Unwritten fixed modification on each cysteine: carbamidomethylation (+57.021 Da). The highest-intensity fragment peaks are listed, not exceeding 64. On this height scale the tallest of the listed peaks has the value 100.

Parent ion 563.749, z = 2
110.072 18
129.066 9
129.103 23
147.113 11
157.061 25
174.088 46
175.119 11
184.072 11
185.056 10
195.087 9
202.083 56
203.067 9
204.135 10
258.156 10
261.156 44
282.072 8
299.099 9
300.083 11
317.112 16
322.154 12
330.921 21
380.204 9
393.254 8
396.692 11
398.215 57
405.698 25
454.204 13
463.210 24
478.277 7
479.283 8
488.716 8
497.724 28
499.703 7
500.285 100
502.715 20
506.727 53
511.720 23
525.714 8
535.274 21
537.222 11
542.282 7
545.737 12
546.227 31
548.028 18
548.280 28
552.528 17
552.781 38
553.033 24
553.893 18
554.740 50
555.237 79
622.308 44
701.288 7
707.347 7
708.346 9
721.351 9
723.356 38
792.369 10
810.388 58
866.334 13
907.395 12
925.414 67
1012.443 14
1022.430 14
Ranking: {"NSDSTSHHGGK": 0.99}
Mods: none; Calculated mass: 1125.4799 Da; Explained intensity: 61%; Protein: Mediator of RNA polymerase II transcription subunit 13 (MED13, Q9UHV7); Location: 356-366; Organism: Homo sapiens; Neutral mass: 1125.483 Da
Fragment matches: 110.072 imm H; 129.103 y1-H2O; 147.113 y1; 174.088 a2; 184.072 b2-H2O; 185.056 b2-NH3; 195.087 internal HG; 202.083 b2; 203.067 internal SD; 204.135 y2; 261.156 y3; 299.099 b3-H2O; 300.083 b3-NH3; 317.112 b3; 380.204 y4-H2O; 396.692 y8-H2O 2+; 398.215 y4; 405.698 y8 2+; 454.204 y9-H2O 2+; 463.210 y9 2+; 497.724 y10-H2O 2+; 506.727 y10 2+; 535.274 y5; 554.740 precursor-H2O 2+; 555.237 precursor-NH3 2+; 622.308 y6; 723.356 y7; 810.388 y8; 866.334 b8; 925.414 y9; 1012.443 y10

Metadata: The sample comes from Homo sapiens. Fragmentation | HCD.